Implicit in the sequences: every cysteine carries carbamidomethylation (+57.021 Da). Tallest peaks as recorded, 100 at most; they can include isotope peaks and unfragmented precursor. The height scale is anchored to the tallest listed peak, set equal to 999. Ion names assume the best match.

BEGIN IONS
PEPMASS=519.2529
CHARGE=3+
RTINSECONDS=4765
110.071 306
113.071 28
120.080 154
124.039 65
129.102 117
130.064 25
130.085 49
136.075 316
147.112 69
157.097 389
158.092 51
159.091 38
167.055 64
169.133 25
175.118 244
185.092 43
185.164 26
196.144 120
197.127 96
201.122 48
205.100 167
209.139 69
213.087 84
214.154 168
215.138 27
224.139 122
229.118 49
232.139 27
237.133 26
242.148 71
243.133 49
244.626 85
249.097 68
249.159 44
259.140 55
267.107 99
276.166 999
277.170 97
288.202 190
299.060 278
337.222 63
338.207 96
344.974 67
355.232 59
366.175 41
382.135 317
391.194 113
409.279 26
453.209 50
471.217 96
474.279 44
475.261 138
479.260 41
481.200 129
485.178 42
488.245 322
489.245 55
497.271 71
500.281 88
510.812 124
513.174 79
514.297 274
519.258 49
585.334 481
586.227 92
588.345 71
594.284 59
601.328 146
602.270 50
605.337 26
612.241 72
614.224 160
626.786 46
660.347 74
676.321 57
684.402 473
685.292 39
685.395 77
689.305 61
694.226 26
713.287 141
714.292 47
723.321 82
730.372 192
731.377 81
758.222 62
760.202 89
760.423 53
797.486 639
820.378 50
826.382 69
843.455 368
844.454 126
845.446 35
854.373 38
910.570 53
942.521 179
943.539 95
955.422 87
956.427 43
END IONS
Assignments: 110.07 is imm(H) | 158.09 is y1-NH3 | 175.12 is y1 | 205.10 is a2 | 244.63 is y4 2+ | 259.14 is y2-NH3 | 276.17 is y2 | 277.17 is y2 isotope | 366.18 is internal EHV | 382.14 is internal DEH | 391.19 is y3 | 471.22 is y4-NH3 | 479.26 is internal EHVI | 481.20 is internal DEHV | 488.25 is y4 | 489.25 is y4 isotope | 513.17 is internal MDEH | 586.23 is a5 | 601.33 is y5 | 614.22 is b5 | 685.29 is a6 | 713.29 is b6 | 714.29 is b6 isotope | 730.37 is y6 | 731.38 is y6 isotope | 826.38 is b7 | 843.46 is y7 | 844.45 is y7 isotope | 942.52 is y8 | 955.42 is b8 | 956.43 is b8 isotope
Sequence: TMDEHVIELPDTR
Estimated probability: 99%
Elemental formula: C65H106N18O24S
Monoisotopic mass: 1554.7348 Da
Precursor mass error: +1.3 ppm
Share of listed intensity explained: 41%
Cleavages seen: 8 of 12
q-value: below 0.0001
Source protein: Vitellogenin (MEDL_8662, A0A8S3QDI8)
Neutral mass: 1554.737 Da
Probable co-eluting peptide: QLLVAPELR/2 at m/z 519.82, with 242.15 is b2 | 288.20 is y2 | 355.23 is b3 | 514.30 is y4 | 585.33 is y5 | 684.40 is y6 | 797.49 is y7 | 910.57 is y8

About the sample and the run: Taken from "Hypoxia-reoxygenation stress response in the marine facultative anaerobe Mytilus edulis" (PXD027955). The sample analysed here came from Mytilus edulis. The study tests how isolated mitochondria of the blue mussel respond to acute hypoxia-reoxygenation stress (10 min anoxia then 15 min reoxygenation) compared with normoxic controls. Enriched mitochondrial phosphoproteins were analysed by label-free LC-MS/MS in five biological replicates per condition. Conditions of this sample: material: digestive gland mitochondria; extract: phosphoprotein enrichment; treatment: hypoxia-reoxygenation (10 min anoxia, 15 min reoxygenation). The proteins had been digested by trypsin. The mass spectrometer used for acquisition was Q Exactive.